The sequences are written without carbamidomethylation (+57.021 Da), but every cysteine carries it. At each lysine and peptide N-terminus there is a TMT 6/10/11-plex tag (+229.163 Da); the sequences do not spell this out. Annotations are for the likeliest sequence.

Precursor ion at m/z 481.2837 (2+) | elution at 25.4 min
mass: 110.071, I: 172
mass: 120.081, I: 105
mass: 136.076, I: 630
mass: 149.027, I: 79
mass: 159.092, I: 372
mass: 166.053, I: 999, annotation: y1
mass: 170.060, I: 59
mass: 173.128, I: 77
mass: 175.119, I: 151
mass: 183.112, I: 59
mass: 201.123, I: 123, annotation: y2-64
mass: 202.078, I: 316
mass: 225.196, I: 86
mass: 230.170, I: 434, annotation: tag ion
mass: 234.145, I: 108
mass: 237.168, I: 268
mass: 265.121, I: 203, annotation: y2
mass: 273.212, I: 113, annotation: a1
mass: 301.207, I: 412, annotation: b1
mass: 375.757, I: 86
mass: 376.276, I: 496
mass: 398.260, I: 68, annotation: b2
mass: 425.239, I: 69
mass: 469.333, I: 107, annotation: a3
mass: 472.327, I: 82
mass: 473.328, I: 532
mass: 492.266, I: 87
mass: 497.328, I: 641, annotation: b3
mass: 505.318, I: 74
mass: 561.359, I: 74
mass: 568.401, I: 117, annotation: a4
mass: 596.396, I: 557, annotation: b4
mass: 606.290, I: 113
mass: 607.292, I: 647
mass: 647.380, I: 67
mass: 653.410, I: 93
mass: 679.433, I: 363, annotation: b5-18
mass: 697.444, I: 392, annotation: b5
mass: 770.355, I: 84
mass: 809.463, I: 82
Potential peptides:
* APVVTVM(+15.99) | firm
Mass error: +1.2 ppm; Share of listed intensity explained: 47%; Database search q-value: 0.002; Protein: Translation initiation factor IF-2 (infB, A0A411DR33); Position in protein: 487-493; Peptide ends: one end was not made by the enzyme

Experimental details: Species: Chryseobacterium sp. P567. Conditions of this sample: strain: WX1; material: cells; time: 24 h; medium: doxycycline degradation medium. Proteolysis: trypsin. Acquisition: HCD on Orbitrap Exploris 480.